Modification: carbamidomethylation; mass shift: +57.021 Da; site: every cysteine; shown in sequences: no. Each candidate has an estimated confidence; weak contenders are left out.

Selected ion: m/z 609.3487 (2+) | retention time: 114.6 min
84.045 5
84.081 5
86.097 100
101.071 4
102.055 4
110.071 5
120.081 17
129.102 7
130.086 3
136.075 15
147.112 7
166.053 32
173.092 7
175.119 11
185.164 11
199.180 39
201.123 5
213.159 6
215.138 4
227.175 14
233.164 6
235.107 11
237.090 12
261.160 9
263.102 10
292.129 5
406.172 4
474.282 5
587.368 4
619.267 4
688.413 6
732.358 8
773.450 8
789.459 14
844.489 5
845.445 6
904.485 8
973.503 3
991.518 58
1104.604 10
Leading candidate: ILSDTTLWLR, 0.99
Modified residues: none
Elemental formula: C56H92N14O16
Calculated mass: 1216.6816 Da
Explained intensity: 57%
Cleavages seen: 8 of 9
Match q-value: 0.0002
Protein match: Pyridoxal-dependent decarboxylase domain-containing protein 1 (Pdxdc1, Q99K01)
Residues: 117-126
Neutral mass: 1216.683 Da
Residues whose order the peaks leave open: W8-L9
Assigned peaks: 175.119: y1, 474.282: y3, 587.368: y4, 688.413: y5, 789.459: y6, 904.485: y7, 991.518: y8, 1104.604: y9, 227.175: b2, 973.503: y8-H2O, 199.180: a2, 201.123: internal-LS, 215.138: internal-TL, 86.097: immonium L/I

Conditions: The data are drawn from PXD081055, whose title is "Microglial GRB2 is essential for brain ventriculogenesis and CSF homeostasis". organism=Mus musculus. Sample conditions: material: whole brain; genotype: wild type (Grb2 fl/fl control). Protein digestion was performed with trypsin. These are HCD spectra acquired on Q Exactive Plus.